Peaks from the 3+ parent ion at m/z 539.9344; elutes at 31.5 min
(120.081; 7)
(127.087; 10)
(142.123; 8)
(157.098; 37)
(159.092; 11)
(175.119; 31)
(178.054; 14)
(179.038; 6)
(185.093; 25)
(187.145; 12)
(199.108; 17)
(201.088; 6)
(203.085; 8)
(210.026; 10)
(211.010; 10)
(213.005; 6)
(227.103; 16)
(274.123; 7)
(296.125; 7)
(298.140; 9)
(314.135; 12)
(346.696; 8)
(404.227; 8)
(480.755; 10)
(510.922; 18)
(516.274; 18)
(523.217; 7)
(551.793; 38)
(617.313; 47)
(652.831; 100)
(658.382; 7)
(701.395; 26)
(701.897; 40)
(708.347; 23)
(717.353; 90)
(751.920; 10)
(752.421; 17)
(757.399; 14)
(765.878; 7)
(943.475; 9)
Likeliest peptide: SPEAMAAWSENLRR (prob. 0.99)
Mods: none
Theoretical neutral mass: 1616.7729 Da
Share of listed intensity explained: 73%
Bonds covered: 8 of 13
Protein match: Pantothenate synthetase (panC, A0A0S4KSB8)
Position in protein: 6-19
Taxon: Candidatus Nitrospira
Neutral mass: 1616.781 Da
Fragment annotation: a2+ at 157.098; imm(W) at 159.092; y1+ at 175.119; b2+ at 185.093; int. PE-CO at 199.108; int. EA at 201.088; int. AM at 203.085; int. PE at 227.103; int. AMA at 274.123; b3-H2O+ at 296.125; int. PEA at 298.140; b3+ at 314.135; y7++ at 480.755; y13+++ at 510.922; y8++ at 516.274; y9++ at 551.793; y10++ at 617.313; y11++ at 652.831; y12-H2O++ at 708.347; y12++ at 717.353; y6-NH3+ at 757.399; y13++ at 765.878; y7-NH3+ at 943.475

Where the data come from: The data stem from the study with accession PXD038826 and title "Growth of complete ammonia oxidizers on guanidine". The material is from Candidatus Nitrospira inopinata. The digest was prepared with trypsin. Tandem mass spectra were obtained on Q Exactive HF by means of HCD fragmentation.